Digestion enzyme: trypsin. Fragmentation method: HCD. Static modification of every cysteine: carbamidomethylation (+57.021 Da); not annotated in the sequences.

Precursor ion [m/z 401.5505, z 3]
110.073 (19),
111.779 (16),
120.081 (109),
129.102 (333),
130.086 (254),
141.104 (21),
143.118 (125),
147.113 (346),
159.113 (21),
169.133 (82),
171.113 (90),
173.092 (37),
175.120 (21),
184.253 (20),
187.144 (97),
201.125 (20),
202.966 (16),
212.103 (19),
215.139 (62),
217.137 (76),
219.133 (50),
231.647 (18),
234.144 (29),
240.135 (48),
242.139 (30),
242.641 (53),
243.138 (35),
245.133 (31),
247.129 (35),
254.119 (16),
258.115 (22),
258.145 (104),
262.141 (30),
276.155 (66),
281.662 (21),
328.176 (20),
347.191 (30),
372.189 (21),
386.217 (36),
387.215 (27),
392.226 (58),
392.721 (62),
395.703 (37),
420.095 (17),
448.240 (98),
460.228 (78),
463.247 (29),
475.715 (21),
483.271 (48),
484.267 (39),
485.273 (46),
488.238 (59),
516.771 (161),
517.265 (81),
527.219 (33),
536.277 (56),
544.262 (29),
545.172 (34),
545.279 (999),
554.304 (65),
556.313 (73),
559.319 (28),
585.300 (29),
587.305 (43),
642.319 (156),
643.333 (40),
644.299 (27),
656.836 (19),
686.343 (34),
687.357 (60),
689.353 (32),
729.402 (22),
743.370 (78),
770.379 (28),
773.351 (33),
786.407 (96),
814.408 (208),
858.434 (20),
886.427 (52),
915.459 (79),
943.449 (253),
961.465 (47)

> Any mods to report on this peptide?
No, none to report.

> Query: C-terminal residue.
Lysine, written K.

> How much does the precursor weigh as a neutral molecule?
With 1.00728 as the proton mass, (m/z − 1.00728) × 3 = 1201.630 Da.

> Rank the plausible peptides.
LGLERADTAEK (confidence 0.99)

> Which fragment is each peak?
y1 +K: 147.113
y2 +E: 276.155
y3 +A: 347.191
y4 +T: 448.240
y7^2+ +RAD: 395.703
y8^2+ +E: 460.228
y9^2+ +L: 516.771
y10^2+ +G: 545.279
b2 +LG: 171.113
y1-H2O: 129.102
y1-NH3: 130.086
y2-H2O: 258.145
y10-H2O^2+: 536.277
a2: 143.118
int. TA: 173.092